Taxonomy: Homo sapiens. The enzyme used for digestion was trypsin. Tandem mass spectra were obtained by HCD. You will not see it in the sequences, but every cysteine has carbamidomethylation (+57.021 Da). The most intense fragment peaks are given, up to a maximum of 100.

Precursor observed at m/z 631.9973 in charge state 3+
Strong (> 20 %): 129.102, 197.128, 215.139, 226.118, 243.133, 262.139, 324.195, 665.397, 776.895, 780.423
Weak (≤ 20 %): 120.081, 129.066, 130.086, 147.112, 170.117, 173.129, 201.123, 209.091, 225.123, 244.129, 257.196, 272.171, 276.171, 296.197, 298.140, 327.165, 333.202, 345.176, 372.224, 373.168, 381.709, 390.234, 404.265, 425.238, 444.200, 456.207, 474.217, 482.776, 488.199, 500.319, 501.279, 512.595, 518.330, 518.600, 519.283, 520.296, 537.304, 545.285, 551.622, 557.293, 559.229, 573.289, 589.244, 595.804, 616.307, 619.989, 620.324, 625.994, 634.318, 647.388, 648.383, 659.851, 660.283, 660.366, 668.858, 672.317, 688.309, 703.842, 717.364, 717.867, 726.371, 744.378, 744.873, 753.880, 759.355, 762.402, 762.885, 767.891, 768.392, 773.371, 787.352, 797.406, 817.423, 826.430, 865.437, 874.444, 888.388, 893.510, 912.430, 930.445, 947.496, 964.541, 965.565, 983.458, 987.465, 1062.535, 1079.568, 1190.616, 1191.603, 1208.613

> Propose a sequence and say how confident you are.
EIVTDKEDALDFKKDK, 0.99

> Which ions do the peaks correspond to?
147.112 is y_1 | 262.139 is y_2 | 390.234 is y_3 | 518.330 is y_4 | 665.397 is y_5 | 333.202 is y_5++ | 780.423 is y_6 | 893.510 is y_7 | 964.541 is y_8 | 482.776 is y_8++ | 1079.568 is y_9 | 1208.613 is y_10 | 668.858 is y_11++ | 726.371 is y_12++ | 776.895 is y_13++ | 826.430 is y_14++ | 243.133 is b_2 | 930.445 is b_8 | 874.444 is b_15++ | 129.102 is y_1-H2O | 130.086 is y_1-NH3 | 244.129 is y_2-H2O | 372.224 is y_3-H2O | 500.319 is y_4-H2O | 647.388 is y_5-H2O | 381.709 is y_6-H2O++ | 1062.535 is y_9-NH3 | 595.804 is y_10-H2O++ | 659.851 is y_11-H2O++ | 717.364 is y_12-H2O++ | 767.891 is y_13-H2O++ | 817.423 is y_14-H2O++ | 225.123 is b_2-H2O | 324.195 is b_3-H2O | 425.238 is b_4-H2O | 797.406 is b_7-H2O | 912.430 is b_8-H2O | 983.458 is b_9-H2O | 865.437 is b_15-H2O++ | 215.139 is a_2 | 625.994 is precursor-H2O+++ | 947.496 is precursor++ | 173.129 is int(VT-CO) | 201.123 is int(VT) | 257.196 is int(KK) | 276.171 is int(FK) | 327.165 is int(TDK-H2O) | 345.176 is int(TDK) | 373.168 is int(DKE) | 404.265 is int(FKK) | 474.217 is int(TDKE) | 488.199 is int(DKED) | 120.081 is imm(F) | 717.867 is y_12-H2O++ isotope | 768.392 is y_13-H2O++ isotope

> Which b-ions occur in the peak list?
b2, b8 and b15.

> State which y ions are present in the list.
y1, y2, y3, y4, y5, y6, y7, y8, y9, y10, y11, y12, y13 and y14.